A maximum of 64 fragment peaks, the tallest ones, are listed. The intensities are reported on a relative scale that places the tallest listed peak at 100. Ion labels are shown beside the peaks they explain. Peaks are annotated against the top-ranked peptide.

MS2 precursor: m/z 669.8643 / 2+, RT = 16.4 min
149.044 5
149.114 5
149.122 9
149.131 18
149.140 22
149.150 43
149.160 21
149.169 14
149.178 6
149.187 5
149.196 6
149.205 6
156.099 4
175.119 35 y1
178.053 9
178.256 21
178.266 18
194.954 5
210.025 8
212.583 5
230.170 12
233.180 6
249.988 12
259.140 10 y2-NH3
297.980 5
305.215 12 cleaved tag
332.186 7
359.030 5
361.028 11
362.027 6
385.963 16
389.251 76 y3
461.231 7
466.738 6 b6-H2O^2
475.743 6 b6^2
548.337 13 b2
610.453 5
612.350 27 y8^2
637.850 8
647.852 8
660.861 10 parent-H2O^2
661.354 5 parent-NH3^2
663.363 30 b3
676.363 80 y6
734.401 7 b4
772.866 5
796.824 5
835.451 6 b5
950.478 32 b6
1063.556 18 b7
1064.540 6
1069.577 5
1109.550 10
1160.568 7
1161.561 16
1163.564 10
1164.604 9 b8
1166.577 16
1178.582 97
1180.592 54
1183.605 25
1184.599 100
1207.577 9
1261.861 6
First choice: DK[TMTpro]DATDLTR - 0.99
Formula: C49[13C]7H96N14[15N]2O21
Monoisotopic mass: 1337.7111 Da
Precursor error: +2.2 ppm
Explained intensity: 35%
Bond coverage: 8 of 8
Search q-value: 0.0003
Protein: Titin (Ttn, A2ASS6)
Species: Mus musculus

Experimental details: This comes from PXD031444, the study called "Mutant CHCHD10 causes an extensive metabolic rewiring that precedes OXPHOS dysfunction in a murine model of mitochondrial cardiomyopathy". In terms of species, the sample is from Mus musculus. The proteins had been digested by trypsin. Instrument: Orbitrap Fusion Lumos, HCD.